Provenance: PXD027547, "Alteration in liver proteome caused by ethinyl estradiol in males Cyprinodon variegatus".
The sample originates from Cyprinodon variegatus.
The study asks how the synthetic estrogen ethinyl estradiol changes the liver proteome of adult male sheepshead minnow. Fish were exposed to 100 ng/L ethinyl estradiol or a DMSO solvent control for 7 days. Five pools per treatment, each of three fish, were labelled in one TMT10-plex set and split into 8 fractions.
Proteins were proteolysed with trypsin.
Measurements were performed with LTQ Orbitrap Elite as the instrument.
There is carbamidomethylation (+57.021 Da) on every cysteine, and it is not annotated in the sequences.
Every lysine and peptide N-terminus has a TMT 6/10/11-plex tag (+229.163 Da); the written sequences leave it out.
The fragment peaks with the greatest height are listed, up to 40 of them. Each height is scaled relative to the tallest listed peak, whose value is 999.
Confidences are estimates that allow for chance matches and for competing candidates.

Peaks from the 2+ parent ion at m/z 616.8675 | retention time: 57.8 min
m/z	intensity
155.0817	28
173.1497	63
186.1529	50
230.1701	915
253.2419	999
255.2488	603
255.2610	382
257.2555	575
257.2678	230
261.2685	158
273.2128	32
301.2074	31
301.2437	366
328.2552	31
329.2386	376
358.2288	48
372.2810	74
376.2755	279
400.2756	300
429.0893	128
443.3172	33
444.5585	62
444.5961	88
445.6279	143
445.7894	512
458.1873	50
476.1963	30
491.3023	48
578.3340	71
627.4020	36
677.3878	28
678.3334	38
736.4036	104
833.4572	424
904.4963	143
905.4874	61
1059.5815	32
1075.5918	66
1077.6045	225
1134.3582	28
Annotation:
- 376.28: y1
- 491.30: y2
- 578.33: y3
- 736.40: y5
- 833.46: y6
- 904.50: y7
- 329.24: b1
- 400.28: b2
- 301.24: a1
- 372.28: a2
- 458.19: PGTSD internal
- 230.17: whole tag
Best candidate: VAPGTSDK (prob. 99%)
Modifications: only the fixed ones
Molecular formula: C48[13C]8H95N11[15N]2O17
Theoretical neutral mass: 1231.7178 Da
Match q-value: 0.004
From protein: phosphoenolpyruvate carboxykinase (GTP) (A0A3Q2FEZ2)
Location: 344-351
Measured neutral mass: 1231.720 Da